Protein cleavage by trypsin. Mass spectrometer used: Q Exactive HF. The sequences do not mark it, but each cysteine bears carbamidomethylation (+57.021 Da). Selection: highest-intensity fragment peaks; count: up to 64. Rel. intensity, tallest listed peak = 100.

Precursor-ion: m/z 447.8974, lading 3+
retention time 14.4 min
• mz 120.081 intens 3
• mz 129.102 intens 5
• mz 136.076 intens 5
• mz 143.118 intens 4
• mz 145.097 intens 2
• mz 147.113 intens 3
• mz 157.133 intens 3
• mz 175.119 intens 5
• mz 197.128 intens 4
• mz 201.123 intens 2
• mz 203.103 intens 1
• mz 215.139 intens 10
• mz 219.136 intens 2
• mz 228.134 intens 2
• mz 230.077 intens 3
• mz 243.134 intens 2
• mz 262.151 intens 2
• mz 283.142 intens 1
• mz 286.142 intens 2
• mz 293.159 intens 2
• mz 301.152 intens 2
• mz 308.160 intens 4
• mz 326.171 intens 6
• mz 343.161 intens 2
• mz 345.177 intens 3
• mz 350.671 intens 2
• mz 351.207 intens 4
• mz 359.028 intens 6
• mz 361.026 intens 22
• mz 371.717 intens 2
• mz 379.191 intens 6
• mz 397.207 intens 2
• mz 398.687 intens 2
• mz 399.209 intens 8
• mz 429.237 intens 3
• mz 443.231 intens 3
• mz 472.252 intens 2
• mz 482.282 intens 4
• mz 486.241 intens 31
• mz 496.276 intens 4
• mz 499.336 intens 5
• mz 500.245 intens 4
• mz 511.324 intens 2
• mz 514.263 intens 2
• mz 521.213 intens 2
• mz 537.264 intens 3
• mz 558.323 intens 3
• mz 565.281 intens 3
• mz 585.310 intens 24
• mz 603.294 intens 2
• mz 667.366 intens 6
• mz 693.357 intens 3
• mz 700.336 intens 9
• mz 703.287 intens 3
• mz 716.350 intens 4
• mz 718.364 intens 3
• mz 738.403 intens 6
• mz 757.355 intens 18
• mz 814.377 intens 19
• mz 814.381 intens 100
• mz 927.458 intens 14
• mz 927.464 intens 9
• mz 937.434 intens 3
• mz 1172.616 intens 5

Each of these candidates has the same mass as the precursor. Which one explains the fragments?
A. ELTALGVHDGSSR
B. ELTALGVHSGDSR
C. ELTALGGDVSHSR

Option: C; peptide: ELTALGGDVSHSR.

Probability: 99%
Peak annotations: 175.12 (y1), 215.14 (a2), 228.13 (LGG internal), 230.08 (GGD internal), 243.13 (b2), 262.15 (y2), 293.16 (y5++), 326.17 (b3-H2O), 343.16 (LGGD internal), 350.67 (y6++), 397.21 (b4-H2O), 398.69 (y8-H2O++), 399.21 (y3), 486.24 (y4), 585.31 (y5), 700.34 (y6), 757.36 (y7), 814.38 (y8), 927.46 (y9)